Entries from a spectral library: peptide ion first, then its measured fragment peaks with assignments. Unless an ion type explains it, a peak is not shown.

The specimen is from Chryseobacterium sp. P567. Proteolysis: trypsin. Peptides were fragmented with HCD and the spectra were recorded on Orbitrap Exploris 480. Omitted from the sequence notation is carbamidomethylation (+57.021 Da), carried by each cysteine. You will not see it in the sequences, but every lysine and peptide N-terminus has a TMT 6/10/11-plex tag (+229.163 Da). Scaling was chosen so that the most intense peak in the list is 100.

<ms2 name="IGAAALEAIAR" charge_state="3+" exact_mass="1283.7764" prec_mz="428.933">
<masses>112.087 157.108 157.133 158.092 173.092 175.119 180.124 183.076 185.128 201.087 215.139 229.129 230.170 243.134 246.156 256.165 296.160 314.171 315.259 342.214 343.254 359.240 385.209 400.276 413.250 443.317 471.313 514.355 541.307 542.350 559.319 585.392 613.386 672.403 698.476 726.470 743.440 855.511 926.548</masses>
<heights>2 1 13 6 2 28 1 2 7 6 7 15 6 7 20 1 3 6 3 4 7 19 1 9 2 9 44 12 12 95 72 14 100 17 2 15 4 3 1</heights>
<ion>"Imm-R-NH3" "y1-H2O" "int AL-CO" "y1-NH3" "int EA-CO" "y1" "y3++" "int EA-H2O" "int AL" "int EA" "int LE-CO" "y2-NH3" "whole tag" "int LE" "y2" "int AAL" "int ALE-H2O" "int ALE" "a1" "y3-NH3" "b1" "y3" "int AALE" "b2" "y4-NH3" "a3" "b3" "a4" "y5-H2O" "b4" "y5" "a5" "b5" "y6" "a6" "b6" "y7" "b7" "b8"</ion>
</ms2>
Match probability: 99%

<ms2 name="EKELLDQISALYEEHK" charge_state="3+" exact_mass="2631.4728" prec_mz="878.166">
<masses>110.071 136.076 230.170 257.172 359.215 376.276 377.210 423.261 467.746 479.803 513.335 524.288 536.345 593.858 603.321 624.366 642.377 657.888 714.429 748.940 749.440 753.415 757.946 771.419 784.458 793.463 845.512 850.007 872.495 934.482 1047.569 1071.685 1118.606 1186.711 1205.637 1314.775 1318.718 1427.848</masses>
<heights>19 23 51 10 5 48 5 12 13 14 41 9 17 100 8 5 25 87 44 26 33 5 41 31 35 33 5 22 12 45 19 5 13 17 32 9 7 5</heights>
<ion>"Imm-H" "Imm-Y" "whole tag" "y2++" "b1" "y1" "y4-H2O++" "b3++" "y5++" "b4++" "y2" "y6++" "b5++" "b6++" "y8++" "y3-H2O" "y3" "b7++" "b8++" "b9-H2O++" "b9-NH3++" "y4-H2O" "b9++" "y4" "b10-H2O++" "b10++" "b3" "b11++" "precursor-NH3+++" "y5" "y6" "b5" "y7" "b6" "y8" "b7" "y9" "b8"</ion>
</ms2>
Match probability: 99%